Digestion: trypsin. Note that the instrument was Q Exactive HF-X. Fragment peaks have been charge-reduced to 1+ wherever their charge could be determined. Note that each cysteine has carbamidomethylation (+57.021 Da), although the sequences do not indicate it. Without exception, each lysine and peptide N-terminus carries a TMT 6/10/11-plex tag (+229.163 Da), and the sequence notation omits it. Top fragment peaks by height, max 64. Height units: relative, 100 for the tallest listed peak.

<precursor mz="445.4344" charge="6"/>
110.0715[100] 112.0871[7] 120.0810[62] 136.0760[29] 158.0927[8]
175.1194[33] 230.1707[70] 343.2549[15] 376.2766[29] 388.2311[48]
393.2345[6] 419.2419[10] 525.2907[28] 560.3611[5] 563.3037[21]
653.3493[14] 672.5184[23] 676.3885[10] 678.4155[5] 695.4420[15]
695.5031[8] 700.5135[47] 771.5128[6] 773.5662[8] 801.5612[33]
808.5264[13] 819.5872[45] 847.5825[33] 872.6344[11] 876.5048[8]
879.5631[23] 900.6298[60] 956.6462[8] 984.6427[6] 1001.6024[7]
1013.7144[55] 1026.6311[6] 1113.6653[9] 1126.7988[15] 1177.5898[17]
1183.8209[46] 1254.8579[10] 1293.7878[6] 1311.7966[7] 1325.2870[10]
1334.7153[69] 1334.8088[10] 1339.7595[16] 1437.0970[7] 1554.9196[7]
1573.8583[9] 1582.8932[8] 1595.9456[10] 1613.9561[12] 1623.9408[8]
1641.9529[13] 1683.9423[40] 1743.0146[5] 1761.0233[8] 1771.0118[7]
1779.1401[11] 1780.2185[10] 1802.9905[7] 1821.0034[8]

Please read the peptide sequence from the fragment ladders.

A neutral mass of 2666.563 Da follows from the precursor at m/z 445.4344 with charge 6+.

y series, C-terminal end first, starting from the mass of water plus a proton (19.018):
y1 175.1194: +156.1016 = R
y3 695.4420: +520.3226 = possibly K(+229.16) + Y
y4 808.5264: +113.0844 = L/I
y5 879.5631: +71.0367 = A
y6 1026.6311: +147.0680 = F
y7 1113.6653: +87.0342 = S
y9 1339.7595: +226.0942 = possibly E + P
y11 1582.8932: +243.1337 = possibly R + S
y12 1683.9423: +101.0491 = T
y13 1821.0034: +137.0611 = H
Spacing between the final y ion and MH+: 846.57 = an unread stretch

b-ion ladder, read starting at the N-terminus, from a single proton (1.007):
b1 343.2549: +342.2476 = L/I with the terminal +229.16
b2 700.5135: +357.2586 = K(+229.16)
b3 847.5825: +147.0690 = F
b4 984.6427: +137.0602 = H
b ion 1554.9196: +570.2769 = an unread stretch
b ion 1641.9529: +87.0333 = S

What the steps support is LKFHT{243.1337}{226.0942}SFAL{520.3226}R; they leave the rest open. L is written for L/I.

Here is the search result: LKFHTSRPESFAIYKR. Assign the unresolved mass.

243.1337: SR, 243.133 by calculation
226.0942: PE, 226.095 by calculation
520.3226: YK(+229.16), 520.321 by calculation
The whole peptide comes to 2666.563 Da, against 2666.563 measured.

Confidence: 99%
Identified fragments: 110.07: imm. H | 112.09: imm. R-NH3 | 120.08: imm. F | 136.08: imm. Y | 158.09: y1-NH3 | 175.12: y1 | 230.17: tag ion | 343.25: b1 | 672.52: a2 | 678.42: y3-NH3 | 695.44: y3 | 700.51: b2 | 808.53: y4 | 819.59: a3 | 847.58: b3 | 879.56: y5 | 956.65: a4 | 984.64: b4 | 1026.63: y6 | 1113.67: y7 | 1311.80: b7-NH3 | 1339.76: y9 | 1554.92: b9 | 1582.89: y11 | 1613.96: a10 | 1623.94: b10-H2O | 1641.95: b10 | 1683.94: y12 | 1771.01: b11-H2O | 1802.99: y13-H2O | 1821.00: y13